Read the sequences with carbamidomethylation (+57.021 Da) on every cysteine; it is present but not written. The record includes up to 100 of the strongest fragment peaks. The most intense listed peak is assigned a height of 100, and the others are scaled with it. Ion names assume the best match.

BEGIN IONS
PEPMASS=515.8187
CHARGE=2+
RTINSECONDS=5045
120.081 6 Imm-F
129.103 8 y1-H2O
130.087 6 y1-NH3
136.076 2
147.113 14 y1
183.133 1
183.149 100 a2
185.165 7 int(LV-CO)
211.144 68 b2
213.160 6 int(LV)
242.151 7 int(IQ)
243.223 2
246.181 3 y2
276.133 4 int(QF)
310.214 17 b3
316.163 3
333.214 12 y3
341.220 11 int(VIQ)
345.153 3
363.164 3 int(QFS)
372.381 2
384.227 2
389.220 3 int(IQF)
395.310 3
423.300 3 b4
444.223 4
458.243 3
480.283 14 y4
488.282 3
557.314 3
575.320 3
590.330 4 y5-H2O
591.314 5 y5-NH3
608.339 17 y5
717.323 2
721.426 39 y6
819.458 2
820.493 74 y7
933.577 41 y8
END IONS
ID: PLVIQFSVK (prob. 0.99)
Modifications: none; Chemical formula: C50H83N11O12; Calculated mass: 1029.6223 Da; Precursor mass error: +0.6 ppm; Share of listed intensity explained: 92%; Order taken from the database: none

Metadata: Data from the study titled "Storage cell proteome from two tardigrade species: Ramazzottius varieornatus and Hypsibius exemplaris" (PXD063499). The study covers Ramazzottius varieornatus and Hypsibius exemplaris. The proteins had been digested by trypsin. Spectra from Orbitrap Exploris 480, fragmentation method HCD.